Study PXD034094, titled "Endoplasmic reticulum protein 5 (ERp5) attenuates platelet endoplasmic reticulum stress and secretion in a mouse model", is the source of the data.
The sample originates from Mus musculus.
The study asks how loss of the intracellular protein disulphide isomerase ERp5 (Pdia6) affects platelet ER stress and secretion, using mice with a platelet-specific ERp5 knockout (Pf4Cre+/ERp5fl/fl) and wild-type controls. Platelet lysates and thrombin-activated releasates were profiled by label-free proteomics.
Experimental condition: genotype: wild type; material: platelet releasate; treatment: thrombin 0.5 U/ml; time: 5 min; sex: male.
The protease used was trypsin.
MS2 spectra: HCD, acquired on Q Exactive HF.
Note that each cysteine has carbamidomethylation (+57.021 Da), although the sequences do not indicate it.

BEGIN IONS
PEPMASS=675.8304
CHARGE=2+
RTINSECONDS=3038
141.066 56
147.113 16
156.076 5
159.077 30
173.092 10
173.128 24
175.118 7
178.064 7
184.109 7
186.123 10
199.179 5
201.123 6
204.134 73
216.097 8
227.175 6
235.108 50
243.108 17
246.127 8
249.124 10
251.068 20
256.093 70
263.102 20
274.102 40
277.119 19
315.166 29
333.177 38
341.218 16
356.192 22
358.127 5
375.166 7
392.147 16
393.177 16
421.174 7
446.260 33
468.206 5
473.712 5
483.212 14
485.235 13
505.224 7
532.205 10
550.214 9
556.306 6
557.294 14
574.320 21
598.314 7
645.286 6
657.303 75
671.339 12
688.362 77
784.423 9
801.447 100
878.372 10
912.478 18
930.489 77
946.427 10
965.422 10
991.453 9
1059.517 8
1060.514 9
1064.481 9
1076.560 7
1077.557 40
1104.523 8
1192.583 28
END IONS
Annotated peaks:
147.113	y(1)
204.134	y(2)
333.177	y(3)
446.260	y(4)
574.320	y(5)
688.362	y(6)
801.447	y(7)
930.489	y(8)
1077.557	y(9)
1192.583	y(10)
159.077	b(2)
274.102	b(3)
421.174	b(4)
550.214	b(5)
186.123	y(2)-H2O
315.166	y(3)-H2O
556.306	y(5)-H2O
557.294	y(5)-NH3
671.339	y(6)-NH3
784.423	y(7)-NH3
912.478	y(8)-H2O
141.066	b(2)-H2O
256.093	b(3)-H2O
532.205	b(5)-H2O
645.286	b(6)-H2O
393.177	a(4)
235.108	internal DF-CO
243.108	internal NQ
249.124	internal FQ[Deamidated]-CO
263.102	internal DF
277.119	internal FQ[Deamidated]
356.192	internal LNQ
392.147	internal DFQ[Deamidated]
485.235	internal Q[Deamidated]LNQ
Plausible peptides:
1) GTDFQ[Deamidated]LNQLEGK (confidence 99%)
Mods: deamidation on Q5
Calculated mass: 1349.6463 Da
Mass error: -0.0 ppm
Explained intensity: 75%
Bond coverage: 10 of 11
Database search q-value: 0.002
Measured neutral mass: 1349.646 Da